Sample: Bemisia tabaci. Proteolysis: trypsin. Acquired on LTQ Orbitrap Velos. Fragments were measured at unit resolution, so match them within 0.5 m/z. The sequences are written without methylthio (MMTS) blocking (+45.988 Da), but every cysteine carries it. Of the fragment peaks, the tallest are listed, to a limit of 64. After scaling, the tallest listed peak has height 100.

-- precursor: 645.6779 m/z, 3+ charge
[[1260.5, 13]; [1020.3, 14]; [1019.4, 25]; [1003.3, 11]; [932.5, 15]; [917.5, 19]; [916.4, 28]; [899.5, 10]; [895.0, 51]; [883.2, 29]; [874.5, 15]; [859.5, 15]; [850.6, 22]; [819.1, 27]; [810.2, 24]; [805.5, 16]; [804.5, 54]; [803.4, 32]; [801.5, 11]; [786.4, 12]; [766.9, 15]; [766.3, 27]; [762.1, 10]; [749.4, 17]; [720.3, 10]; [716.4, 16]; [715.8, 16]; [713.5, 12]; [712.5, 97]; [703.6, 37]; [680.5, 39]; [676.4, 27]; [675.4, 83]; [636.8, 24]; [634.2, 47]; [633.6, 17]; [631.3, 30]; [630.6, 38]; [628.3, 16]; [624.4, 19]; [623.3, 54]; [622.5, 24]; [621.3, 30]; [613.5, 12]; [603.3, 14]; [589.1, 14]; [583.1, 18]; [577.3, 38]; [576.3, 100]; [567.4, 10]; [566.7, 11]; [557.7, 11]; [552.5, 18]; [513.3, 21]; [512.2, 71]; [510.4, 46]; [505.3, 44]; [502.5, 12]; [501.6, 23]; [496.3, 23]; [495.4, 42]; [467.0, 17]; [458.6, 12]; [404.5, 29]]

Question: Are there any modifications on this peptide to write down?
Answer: No, none.

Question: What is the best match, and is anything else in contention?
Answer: GLQNVQYLSQEVATSVAK
Conf.: 99%

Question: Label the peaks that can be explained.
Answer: y5 at 505.3, y6 at 576.3, y7 at 675.4, y8 at 804.5, y9 at 932.5, y9^2 at 467.0, y10 at 1019.4, y10^2 at 510.4, y13^2 at 712.5, y14^2 at 762.1, y15^2 at 819.1, y16^2 at 883.2, b5 at 512.2, b7 at 803.4, b8 at 916.4, b11^2 at 630.6, b12^2 at 680.5, b13^2 at 715.8, b14^2 at 766.3, b16^2 at 859.5, b17^2 at 895.0, b6-NH3 at 623.3, b8-NH3 at 899.5, b16-H2O^2 at 850.6, y11^2 or b10^2 at 566.7, y8-H2O or b7-NH3 at 786.4, b5 13C at 513.3, y6 13C at 577.3, b6-NH3 13C at 624.4, y7 13C at 676.4, y8 13C at 805.5, b8 13C at 917.5, y10 13C at 1020.3

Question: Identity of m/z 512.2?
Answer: At m/z 512.2 the ion is b5, which denotes the first 5 residues (GLQNV), charge 1+.

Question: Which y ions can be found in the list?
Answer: y5, y6, y7, y8, y9, y10, y13, y14, y15 and y16.

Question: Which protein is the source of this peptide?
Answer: Apolipophorins (BEMITA_LOCUS5570, A0A9P0F084), residues 473 to 490; it is shared, with other genes numbering 1.

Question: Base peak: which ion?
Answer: m/z 576.3 represents y6, namely the last 6 residues (ATSVAK), charge 1+.